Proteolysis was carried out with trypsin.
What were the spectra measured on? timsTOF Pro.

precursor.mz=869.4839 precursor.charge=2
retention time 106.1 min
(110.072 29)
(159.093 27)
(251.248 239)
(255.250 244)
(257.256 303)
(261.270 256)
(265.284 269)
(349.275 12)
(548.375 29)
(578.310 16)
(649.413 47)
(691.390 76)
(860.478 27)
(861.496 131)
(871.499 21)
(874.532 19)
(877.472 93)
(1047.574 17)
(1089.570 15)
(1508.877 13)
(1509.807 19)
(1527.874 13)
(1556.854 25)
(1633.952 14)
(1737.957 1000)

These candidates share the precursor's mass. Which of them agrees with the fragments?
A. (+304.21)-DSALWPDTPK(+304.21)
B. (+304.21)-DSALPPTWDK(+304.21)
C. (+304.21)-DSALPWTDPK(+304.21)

Option A. Counting the matched b and y ions gives 8 for A, 3 for B and 4 for C.

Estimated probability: 99%
Peak labels:
imm. W	159.093
y2	548.375
b3	578.310
y3	649.413
b4	691.390
p-H2O++	860.478
y5	861.496
b5	877.472
y6	1047.574
b7	1089.570
p	1737.957